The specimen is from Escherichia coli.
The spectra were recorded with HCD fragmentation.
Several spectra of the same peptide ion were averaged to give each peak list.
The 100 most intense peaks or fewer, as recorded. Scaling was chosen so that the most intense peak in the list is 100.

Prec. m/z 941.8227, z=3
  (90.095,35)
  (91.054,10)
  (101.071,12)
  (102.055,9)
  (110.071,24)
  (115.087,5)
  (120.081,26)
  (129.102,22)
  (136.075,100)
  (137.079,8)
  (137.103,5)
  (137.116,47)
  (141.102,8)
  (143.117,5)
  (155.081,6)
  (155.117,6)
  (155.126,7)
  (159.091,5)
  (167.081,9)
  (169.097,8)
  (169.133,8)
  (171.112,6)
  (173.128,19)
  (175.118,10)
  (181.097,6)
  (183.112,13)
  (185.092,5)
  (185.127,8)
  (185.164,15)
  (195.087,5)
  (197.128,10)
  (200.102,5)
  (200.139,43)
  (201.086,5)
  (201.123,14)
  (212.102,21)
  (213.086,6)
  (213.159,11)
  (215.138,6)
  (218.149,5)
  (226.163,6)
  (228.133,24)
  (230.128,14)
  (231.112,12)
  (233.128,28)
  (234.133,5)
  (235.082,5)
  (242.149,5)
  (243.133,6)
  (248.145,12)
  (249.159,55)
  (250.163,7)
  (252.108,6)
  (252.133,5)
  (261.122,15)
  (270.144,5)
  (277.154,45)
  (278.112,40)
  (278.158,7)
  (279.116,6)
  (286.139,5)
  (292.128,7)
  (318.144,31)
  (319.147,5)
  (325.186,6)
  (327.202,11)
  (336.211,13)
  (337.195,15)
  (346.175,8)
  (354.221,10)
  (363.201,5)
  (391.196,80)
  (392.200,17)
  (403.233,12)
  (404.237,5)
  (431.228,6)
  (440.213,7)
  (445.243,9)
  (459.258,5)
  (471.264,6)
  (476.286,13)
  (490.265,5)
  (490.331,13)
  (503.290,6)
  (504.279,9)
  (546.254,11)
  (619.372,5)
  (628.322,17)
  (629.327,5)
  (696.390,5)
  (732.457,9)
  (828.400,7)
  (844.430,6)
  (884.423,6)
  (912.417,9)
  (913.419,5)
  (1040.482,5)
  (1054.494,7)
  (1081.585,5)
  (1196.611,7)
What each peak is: 136.075 (Imm-Y), 391.196 (b3+), 249.159 (a2+), 137.116 (y1-H2O+), 277.154 (b2+), 318.144 (int(PYG)), 110.071 (Imm-H), 392.200 (b3+ isotope), 337.195 (y3-NH3+), 336.211 (y3-H2O+), 490.331 (y4+), 476.286 (a4+), 101.071 (Imm-Q), 327.202 (int(NIV)), 546.254 (int(PYGID)), 354.221 (y3+), 504.279 (b4+), 732.457 (y6+), 102.055 (Imm-E), 137.079 (Imm-Y isotope), 250.163 (a2+ isotope), 155.126 (y1+), 1196.611 (y10+), 278.158 (b2+ isotope), 431.228 (int(PYGI)), 226.163 (y2+), 363.201 (a3+), 319.147 (int(PYG) isotope), 1081.585 (y9+), 490.265 (int(YNIV)), 619.372 (y5+), 286.139 (int(GID))
Best candidate: LYNIVPYGIDATGHIDYADLEK[Label:13C(6)15N(2)]QAK[Label:13C(6)15N(2)] - 0.90
Modifications: a heavy SILAC label on K22 and a heavy SILAC label on K25 | Formula: C116[13C]12H195N27[15N]4O40 | Monoisotopic mass: 2822.4462 Da | Share of listed intensity explained: 46% | Cleavages seen: 11 of 24 | Residues whose order the peaks leave open: L1-Y2, V5-I15, Y17-D19